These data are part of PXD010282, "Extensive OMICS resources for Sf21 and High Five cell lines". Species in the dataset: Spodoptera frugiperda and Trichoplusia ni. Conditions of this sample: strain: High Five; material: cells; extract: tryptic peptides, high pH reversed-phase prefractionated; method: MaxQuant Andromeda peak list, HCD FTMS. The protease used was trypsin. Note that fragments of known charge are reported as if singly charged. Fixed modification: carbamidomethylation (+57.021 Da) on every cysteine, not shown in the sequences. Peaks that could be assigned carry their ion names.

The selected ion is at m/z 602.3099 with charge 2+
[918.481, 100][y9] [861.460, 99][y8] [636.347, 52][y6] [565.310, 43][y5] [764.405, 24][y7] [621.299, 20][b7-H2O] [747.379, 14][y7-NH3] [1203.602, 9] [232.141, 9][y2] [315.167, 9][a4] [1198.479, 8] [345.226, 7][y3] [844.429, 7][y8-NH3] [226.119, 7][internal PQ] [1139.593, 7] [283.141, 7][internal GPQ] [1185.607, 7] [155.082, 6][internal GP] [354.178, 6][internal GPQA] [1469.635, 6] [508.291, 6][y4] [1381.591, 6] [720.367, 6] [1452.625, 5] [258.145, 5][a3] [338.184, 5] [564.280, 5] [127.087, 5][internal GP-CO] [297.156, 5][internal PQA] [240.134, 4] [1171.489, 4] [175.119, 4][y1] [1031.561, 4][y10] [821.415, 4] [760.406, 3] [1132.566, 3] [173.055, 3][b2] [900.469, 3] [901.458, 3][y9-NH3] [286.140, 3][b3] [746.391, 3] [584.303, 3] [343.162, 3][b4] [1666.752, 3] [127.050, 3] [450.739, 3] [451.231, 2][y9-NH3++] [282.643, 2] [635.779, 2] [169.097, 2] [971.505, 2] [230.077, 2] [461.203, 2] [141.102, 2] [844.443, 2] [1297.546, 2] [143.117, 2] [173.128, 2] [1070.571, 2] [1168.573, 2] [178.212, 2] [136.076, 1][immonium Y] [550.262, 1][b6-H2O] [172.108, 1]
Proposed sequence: N[+0.9840]GIGPQAGYIGR
Match probability: 0.99
Explained intensity: 78%
Stretches of unproven order: N1-G2